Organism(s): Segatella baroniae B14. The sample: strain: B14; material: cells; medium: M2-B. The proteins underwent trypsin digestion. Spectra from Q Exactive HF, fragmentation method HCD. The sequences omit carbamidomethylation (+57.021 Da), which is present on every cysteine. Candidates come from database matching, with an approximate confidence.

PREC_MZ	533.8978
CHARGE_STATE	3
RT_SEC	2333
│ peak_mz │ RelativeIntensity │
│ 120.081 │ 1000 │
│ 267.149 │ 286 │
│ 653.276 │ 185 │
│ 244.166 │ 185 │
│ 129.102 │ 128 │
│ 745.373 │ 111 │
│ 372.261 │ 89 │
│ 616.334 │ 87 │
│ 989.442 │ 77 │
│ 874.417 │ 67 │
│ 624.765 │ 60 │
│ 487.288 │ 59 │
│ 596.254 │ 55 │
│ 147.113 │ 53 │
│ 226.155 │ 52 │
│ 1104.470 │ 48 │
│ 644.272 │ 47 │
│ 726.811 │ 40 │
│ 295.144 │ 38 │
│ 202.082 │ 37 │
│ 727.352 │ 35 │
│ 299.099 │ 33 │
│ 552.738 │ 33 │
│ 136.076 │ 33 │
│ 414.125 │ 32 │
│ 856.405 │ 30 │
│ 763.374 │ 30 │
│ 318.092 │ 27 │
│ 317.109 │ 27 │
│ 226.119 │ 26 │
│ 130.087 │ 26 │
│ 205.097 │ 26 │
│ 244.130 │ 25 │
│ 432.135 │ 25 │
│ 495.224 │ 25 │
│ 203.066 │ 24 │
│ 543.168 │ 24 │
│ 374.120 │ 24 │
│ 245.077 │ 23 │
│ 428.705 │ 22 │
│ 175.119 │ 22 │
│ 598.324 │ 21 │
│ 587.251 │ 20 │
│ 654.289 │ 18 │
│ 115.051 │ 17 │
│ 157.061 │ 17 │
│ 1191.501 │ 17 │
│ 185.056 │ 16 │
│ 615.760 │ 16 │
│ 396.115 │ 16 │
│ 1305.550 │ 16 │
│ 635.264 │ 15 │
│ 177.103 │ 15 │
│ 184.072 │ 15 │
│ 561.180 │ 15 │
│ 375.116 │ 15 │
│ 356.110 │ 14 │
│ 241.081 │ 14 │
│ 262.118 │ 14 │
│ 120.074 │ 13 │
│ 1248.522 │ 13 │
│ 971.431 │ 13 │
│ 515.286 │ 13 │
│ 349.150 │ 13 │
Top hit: FFGGSDDEEEDKPK
Assignment confidence: almost certain, 99%
Modified residues: none
Molecular formula: C69H98N16O28
Theoretical neutral mass: 1598.6736 Da
Error: -1.3 ppm
Share of listed intensity explained: 89%
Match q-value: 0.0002
Protein's organism: Segatella baroniae
Order not fixed by the main ion series: none
Identified fragments: GG internal = 115.051 | F immonium = 120.081 | y1-H2O+ = 129.102 | y1-NH3+ = 130.087 | y1+ = 147.113 | FG-CO internal = 177.103 | GGS-H2O internal = 184.072 | SD-H2O internal = 185.056 | GGS internal = 202.082 | SD internal = 203.066 | FG internal = 205.097 | y2-H2O+ = 226.155 | DK internal = 244.130 | y2+ = 244.166 | DE internal = 245.077 | FGG internal = 262.118 | a2+ = 267.149 | b2+ = 295.144 | GGSD internal = 317.109 | SDD internal = 318.092 | FGGS internal = 349.150 | DEE-H2O internal = 356.110 | y3+ = 372.261 | DEE internal = 374.120 | GSDD internal = 375.116 | y7-H2O++ = 428.705 | y4+ = 487.288 | y8++ = 495.224 | y9++ = 552.738 | y10-H2O++ = 587.251 | y10++ = 596.254 | y5-H2O+ = 598.324 | y11-H2O++ = 615.760 | y5+ = 616.334 | y11++ = 624.765 | y12-H2O++ = 644.272 | y12++ = 653.276 | y13++ = 726.811 | y6+ = 745.373 | y7-H2O+ = 856.405 | y7+ = 874.417 | y8-H2O+ = 971.431 | y8+ = 989.442 | y9+ = 1104.470 | y10+ = 1191.501 | y11+ = 1248.522 | y12+ = 1305.550